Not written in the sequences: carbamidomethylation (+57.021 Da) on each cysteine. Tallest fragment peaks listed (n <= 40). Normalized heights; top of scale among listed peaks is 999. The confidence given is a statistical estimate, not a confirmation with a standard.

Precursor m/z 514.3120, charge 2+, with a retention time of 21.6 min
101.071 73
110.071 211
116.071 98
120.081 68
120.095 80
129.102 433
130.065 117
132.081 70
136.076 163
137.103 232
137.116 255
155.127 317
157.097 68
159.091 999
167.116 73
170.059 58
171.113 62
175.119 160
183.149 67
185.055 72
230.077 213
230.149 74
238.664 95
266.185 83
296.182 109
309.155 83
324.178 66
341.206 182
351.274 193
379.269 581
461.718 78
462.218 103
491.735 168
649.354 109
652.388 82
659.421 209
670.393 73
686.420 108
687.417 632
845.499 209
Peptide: R[+10.0083]VLPPNWK[+8.0142] (confidence 99%)
Mods: a heavy SILAC label on R1 and a heavy SILAC label on K8 | Formula: C36[13C]12H76N8[15N]6O10 | Calculated mass: 1026.6094 Da | Intensity explained: 55% | Cleavages seen: 5 of 7 | Source protein: Small ribosomal subunit protein uS15 (RPS13, P62277) | Protein positions: 133-140 | Species: Homo sapiens | Residues the ladder does not order: R1-V2, P5-N6
Peak identities:
* 155.13 = y1+ +K[+8.0142]
* 341.21 = y2+ +W
* 649.35 = y5+ +PPN
* 266.19 = b2+ +R[+10.0083]V
* 379.27 = b3+ +L
* 238.66 = b4++ +P
* 687.42 = b6+ +PN
* 137.12 = y1-H2O+
* 324.18 = y2-NH3+
* 230.15 = b4-NH3++
* 670.39 = b6-NH3+
* 351.27 = a3+
* 659.42 = a6+
* 309.16 = internal-PPN
* 159.09 = W immonium

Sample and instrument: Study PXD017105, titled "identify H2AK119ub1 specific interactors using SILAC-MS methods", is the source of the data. Sample origin: Homo sapiens. Sample conditions: strain: HEK293T; material: nuclear extract pull-down; extract: mononucleosome pull-down, in-gel digest; bait: H2AK119ub1 mononucleosome and unmodified H2A mononucleosome mixed. Peptides were generated by digestion with trypsin. These are HCD spectra acquired on Q Exactive.